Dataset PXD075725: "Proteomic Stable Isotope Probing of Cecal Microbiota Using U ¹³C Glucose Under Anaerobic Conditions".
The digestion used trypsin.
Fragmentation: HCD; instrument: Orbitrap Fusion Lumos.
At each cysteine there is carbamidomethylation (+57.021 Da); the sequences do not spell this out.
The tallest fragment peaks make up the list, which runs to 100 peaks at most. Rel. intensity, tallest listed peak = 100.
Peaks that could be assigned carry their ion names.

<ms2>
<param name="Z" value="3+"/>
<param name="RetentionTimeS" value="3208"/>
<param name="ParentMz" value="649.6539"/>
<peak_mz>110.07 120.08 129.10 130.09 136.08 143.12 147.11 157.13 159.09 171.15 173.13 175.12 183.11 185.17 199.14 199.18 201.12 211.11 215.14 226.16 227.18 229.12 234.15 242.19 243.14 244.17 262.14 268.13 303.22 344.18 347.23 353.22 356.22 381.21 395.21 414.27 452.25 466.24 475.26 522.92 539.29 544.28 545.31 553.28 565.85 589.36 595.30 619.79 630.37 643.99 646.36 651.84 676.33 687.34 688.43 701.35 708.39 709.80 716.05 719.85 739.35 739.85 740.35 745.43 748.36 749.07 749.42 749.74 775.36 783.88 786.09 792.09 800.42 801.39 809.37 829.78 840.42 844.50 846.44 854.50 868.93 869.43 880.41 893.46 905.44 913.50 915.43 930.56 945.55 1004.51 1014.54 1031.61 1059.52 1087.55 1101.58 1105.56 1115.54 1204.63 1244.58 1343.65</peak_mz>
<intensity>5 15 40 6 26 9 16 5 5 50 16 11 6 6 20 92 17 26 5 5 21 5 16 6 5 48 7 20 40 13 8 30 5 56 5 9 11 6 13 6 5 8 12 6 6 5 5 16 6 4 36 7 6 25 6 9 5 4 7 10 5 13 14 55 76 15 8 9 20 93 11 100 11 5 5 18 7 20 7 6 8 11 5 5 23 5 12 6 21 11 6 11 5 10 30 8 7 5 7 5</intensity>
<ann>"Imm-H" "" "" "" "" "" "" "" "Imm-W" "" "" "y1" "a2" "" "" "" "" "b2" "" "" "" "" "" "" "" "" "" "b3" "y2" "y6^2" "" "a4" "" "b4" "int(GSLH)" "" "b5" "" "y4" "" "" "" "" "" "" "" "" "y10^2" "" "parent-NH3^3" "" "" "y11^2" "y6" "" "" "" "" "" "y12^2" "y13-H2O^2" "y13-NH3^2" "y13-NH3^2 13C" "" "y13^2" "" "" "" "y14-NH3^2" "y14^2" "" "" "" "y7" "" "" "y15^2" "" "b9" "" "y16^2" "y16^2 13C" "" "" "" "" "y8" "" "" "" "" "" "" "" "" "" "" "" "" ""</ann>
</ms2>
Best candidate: LN[-17.0265]GLAGSLHWNNPDGDKR
ID confidence: 75%
Alternative assignments: n/a
Observed mass: 1945.940 Da